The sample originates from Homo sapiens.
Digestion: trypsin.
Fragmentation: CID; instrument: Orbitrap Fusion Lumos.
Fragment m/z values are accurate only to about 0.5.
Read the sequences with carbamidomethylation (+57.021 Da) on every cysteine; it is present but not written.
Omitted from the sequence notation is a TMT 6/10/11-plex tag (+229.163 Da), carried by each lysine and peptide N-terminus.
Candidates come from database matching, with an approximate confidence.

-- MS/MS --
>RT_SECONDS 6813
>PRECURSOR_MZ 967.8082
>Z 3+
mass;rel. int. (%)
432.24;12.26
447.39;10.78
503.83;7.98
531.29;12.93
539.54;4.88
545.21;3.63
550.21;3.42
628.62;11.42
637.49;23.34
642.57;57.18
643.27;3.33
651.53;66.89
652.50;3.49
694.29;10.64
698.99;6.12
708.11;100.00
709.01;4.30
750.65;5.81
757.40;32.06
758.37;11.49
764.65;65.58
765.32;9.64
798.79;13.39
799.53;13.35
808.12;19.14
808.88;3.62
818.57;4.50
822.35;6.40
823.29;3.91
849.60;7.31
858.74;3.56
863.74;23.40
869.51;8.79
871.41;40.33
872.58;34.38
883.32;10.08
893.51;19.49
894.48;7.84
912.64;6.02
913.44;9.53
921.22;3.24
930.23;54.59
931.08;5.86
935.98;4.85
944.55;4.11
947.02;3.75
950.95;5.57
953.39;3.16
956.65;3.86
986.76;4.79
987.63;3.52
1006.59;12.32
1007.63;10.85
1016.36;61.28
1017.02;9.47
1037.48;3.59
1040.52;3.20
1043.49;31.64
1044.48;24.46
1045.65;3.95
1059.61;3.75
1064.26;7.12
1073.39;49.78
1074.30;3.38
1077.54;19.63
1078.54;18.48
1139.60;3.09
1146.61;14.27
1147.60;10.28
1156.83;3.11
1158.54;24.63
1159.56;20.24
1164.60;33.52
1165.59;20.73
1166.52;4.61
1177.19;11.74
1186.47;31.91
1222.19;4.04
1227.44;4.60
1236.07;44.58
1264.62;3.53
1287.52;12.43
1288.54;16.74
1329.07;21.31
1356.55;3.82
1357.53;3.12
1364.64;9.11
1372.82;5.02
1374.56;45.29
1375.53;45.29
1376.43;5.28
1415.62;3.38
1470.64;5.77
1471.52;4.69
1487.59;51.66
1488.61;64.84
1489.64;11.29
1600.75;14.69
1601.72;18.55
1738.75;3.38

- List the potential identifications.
  EVSYNALASHIISEDGDNPEVGEAR [almost certain]

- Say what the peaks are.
  432.24 y4; 531.29 y5; 757.40 y7; 871.41 y8; 1043.49 y10; 1158.54 y11; 1287.52 y12; 1374.56 y13; 1487.59 y14; 1600.75 y15; 869.51 y16++; 1040.52 y20++; 694.29 y20+++; 545.21 b3; 822.35 b5; 893.51 b6; 447.39 b6++; 1006.59 b7; 1077.54 b8; 1164.60 b9; 651.53 b10++; 708.11 b11++; 764.65 b12++; 808.12 b13++; 930.23 b15++; 1016.36 b17++; 1073.39 b18++; 1186.47 b20++; 1236.07 b21++; 1329.07 b23++; 1364.64 b24++; 643.27 y6-NH3; 1356.55 y13-H2O; 1470.64 y14-NH3; 1059.61 b8-H2O; 1146.61 b9-H2O; 1177.19 b20-H2O++; 758.37 y7 isotope; 823.29 b5 isotope; 894.48 b6 isotope; 1044.48 y10 isotope; 1159.56 y11 isotope; 1165.59 b9 isotope; 1375.53 y13 isotope; 1471.52 y14-NH3 isotope